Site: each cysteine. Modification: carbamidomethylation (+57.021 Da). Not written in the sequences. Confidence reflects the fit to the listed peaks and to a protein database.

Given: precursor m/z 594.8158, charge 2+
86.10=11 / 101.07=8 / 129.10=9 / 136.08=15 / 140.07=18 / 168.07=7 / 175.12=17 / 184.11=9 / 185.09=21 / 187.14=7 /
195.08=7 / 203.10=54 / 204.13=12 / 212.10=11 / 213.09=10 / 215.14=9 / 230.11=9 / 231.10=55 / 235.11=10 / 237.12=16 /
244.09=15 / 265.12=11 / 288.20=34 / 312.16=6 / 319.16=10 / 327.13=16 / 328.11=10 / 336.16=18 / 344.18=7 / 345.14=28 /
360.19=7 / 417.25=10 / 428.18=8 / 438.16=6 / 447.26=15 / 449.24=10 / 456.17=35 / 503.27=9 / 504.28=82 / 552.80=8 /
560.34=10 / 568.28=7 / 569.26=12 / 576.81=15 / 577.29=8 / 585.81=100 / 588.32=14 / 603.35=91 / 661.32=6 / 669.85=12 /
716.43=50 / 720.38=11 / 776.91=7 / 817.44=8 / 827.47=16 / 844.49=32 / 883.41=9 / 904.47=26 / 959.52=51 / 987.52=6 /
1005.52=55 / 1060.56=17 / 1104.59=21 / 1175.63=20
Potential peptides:
1. QTDQLVSELR (99%)
Mods: none | Formula: C49H85N15O19 | Calculated monoisotopic mass: 1187.6146 Da | Error: +2.0 ppm | Explained intensity: 54% | Backbone bonds with an ion: 9 of 9 | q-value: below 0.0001 | Taxon: Toxoplasma gondii | Neutral mass: 1187.617 Da | Residues the ladder does not order: none
Marked peaks: p-H2O²⁺ = 585.81, y5 = 603.35, y4 = 504.28, y8 = 959.52, y6 = 716.43, b4-NH3 = 456.17, y2 = 288.20, y7 = 844.49, b3 = 345.14, y9 = 1060.56, y1 = 175.12, b3-H2O = 327.13, y7-NH3 = 827.47, int DQ = 244.09, b5-NH3 = 569.26, imm L/I = 86.10, b2-H2O = 212.10, y3 = 417.25, b2-NH3 = 213.09, b3-NH3 = 328.11, b2 = 230.11, b8-H2O = 883.41, a1 = 101.07, b5-H2O = 568.28
Looks chimeric with: TELTYAVTSEQIKDGK (3+, m/z 594.98): y2 = 204.13, b2 = 231.10, y3 = 319.16, b3 = 344.18, y4 = 447.26, y5 = 560.34, y7 = 817.44, y8 = 904.47, y9 = 1005.52, y10 = 1104.59, y11 = 1175.63

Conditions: organism=Toxoplasma gondii ME49. Conditions of this sample: strain: ME49; extract: in-gel tryptic digest. Enzyme: trypsin. MS/MS acquired on Orbitrap Eclipse.